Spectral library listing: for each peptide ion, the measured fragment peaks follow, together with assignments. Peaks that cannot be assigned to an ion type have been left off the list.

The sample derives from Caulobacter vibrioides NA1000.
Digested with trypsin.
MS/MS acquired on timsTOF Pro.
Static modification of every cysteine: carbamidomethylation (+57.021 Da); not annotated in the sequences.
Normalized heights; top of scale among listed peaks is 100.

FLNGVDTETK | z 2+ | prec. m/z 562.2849
233.162	12	a2
248.160	6	y2
261.160	22	b2
316.152	3	internal VDT
359.194	3	y3-H2O
377.201	3	y3
432.220	6	b4
460.241	2	y4-H2O
478.253	10	y4
479.749	4	y9-H2O++
480.238	4	y9-NH3++
488.753	7	y9++
593.275	32	y5
674.330	2	y6-H2O
692.345	6	y6
749.370	45	y7
845.388	9	y8-H2O
863.408	100	y8
976.508	12	y9
Confidence in the match: very strong

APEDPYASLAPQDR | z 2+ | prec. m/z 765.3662
413.164	3	b4
515.257	11	y4
559.286	4	y10++
586.302	3	y5
673.290	2	b6
699.389	2	y6
720.843	3	y13-H2O++
729.858	3	y13++
744.311	3	b7
786.404	5	y7
857.443	7	y8
1117.557	2	y10
1529.725	100	p
Confidence in the match: very strong